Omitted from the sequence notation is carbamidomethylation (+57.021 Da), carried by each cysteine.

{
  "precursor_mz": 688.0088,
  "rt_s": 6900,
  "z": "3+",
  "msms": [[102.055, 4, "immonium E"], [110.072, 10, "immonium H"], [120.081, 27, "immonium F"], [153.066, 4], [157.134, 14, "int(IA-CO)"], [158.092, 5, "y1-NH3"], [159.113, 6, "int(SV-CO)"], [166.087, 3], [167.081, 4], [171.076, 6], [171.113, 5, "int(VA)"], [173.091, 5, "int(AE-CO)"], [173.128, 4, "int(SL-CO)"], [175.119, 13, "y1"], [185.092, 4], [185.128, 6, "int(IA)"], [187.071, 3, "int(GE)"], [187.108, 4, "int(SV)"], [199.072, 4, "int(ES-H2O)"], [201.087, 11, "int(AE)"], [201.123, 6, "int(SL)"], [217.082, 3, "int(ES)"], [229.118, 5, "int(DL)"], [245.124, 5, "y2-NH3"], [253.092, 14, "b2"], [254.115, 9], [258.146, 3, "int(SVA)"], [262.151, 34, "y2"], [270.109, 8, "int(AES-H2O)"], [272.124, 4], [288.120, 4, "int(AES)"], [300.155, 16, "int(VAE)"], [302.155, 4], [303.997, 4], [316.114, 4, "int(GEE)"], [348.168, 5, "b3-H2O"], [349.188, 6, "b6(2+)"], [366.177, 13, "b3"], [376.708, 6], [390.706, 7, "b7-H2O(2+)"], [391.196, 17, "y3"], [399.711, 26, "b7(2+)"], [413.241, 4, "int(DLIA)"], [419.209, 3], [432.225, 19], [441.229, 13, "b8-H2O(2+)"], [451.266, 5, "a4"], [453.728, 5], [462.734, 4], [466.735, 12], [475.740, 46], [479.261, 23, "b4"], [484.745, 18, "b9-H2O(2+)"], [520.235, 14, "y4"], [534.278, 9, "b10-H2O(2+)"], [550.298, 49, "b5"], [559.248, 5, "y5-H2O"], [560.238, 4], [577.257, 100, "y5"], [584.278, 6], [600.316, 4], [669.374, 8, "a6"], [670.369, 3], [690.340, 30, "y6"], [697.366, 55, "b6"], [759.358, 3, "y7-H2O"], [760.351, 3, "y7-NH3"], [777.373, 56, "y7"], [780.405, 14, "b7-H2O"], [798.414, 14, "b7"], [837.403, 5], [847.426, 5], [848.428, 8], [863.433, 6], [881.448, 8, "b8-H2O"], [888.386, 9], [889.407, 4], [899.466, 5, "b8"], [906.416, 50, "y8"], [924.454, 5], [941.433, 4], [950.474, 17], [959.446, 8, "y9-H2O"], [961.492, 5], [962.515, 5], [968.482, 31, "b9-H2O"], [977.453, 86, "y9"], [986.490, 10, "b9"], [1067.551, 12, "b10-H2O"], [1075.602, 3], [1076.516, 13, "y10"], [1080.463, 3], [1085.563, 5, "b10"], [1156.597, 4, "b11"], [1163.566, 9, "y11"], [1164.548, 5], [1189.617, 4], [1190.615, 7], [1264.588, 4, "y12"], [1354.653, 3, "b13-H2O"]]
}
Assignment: HDLIAFTTSVAESLGEESR, 99%
Modified residues: none
Elemental formula: C88H140N24O33
Error: +1.5 ppm
Share of listed intensity explained: 80%
Observed mass: 2061.005 Da

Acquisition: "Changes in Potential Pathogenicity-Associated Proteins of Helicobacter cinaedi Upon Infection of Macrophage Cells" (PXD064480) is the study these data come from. Organism: Helicobacter cinaedi CCUG 18818 = ATCC BAA-847. Proteins were digested with trypsin. Instrument used: Q Exactive HF.